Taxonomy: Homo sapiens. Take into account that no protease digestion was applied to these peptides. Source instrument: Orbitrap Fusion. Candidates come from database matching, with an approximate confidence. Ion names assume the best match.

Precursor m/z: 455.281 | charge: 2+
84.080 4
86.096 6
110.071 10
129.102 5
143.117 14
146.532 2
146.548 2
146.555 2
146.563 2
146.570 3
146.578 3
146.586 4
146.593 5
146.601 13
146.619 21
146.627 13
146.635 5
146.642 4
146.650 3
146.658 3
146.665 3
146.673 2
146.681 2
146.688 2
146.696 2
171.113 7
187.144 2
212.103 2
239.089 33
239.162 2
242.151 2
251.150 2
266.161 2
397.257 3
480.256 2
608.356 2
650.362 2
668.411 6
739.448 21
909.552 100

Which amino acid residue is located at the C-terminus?
L/I = leucine or isoleucine.

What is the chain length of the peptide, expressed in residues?
It contains 9 residues.

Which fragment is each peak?
| m/z | ion |
|---|---|
| 397.257 | y3 +HKL |
| 668.411 | y6 +SAL |
| 739.448 | y7 +A |
| 171.113 | b2 +AV |
| 242.151 | b3 +A |
| 650.362 | b7 |
| 143.117 | a2 |
| 909.552 | precursor |
| 84.080 | imm. K-NH3 |
| 86.096 | imm. L/I |
| 110.071 | imm. H |

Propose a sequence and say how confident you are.
AVASALHKL, confident